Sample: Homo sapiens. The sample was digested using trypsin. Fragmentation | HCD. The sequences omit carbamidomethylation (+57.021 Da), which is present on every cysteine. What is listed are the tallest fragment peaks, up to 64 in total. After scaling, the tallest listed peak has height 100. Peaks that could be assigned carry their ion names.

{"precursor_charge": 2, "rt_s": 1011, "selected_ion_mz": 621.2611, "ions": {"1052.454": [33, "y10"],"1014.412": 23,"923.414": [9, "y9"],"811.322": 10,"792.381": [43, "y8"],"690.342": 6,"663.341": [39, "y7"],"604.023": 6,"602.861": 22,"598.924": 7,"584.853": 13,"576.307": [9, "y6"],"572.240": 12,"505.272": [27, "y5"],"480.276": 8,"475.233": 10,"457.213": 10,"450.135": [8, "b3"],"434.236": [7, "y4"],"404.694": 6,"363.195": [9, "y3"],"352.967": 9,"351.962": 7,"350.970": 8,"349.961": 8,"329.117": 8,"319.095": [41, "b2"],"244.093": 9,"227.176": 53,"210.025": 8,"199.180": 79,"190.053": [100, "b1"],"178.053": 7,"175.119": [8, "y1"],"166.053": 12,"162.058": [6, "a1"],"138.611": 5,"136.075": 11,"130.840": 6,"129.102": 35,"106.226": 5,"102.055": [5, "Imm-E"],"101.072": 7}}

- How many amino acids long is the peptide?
  A total of 11 residues.

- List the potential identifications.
  (ac)-M(ox)EMESAAASTR
Probability: 99%

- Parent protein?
  Kelch-like protein 10 (KLHL10, Q6JEL2), residues 1 to 11.

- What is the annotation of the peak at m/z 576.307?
  The peak at m/z 576.307 is y6: the last 6 residues (AAASTR), charge 1+.

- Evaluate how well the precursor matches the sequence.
  The error is +1.0 ppm, given a calculated m/z of 621.2605.